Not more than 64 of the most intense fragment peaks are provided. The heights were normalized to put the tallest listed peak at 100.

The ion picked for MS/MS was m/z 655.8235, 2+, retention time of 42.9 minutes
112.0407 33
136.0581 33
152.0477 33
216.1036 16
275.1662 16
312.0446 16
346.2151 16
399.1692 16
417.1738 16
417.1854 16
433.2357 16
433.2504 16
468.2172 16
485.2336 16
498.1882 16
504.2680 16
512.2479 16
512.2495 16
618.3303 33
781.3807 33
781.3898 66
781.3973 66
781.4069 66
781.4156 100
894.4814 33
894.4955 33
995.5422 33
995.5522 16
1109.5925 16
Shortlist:
  SNNTIYNASAAGK - 0.99
Mods: none; Chemical formula: C54H87N17O21; Calculated monoisotopic mass: 1309.6262 Da; Precursor error: +4.7 ppm; Explained intensity: 25%; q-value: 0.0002; Precursor neutral mass: 1309.632 Da; Order not fixed by the main ion series: S1-T4, A11-K13
Explained peaks:
275.1662	y3
346.2151	y4
433.2357	y5
504.2680	y6
618.3303	y7
781.3807	y8
894.4814	y9
417.1738	b4
399.1692	b4-H2O
512.2479	b5-H2O

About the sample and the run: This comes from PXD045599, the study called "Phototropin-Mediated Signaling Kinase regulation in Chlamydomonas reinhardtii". Species sampled: Chlamydomonas reinhardtii. Protease: trypsin. MS/MS acquired on TripleTOF 5600.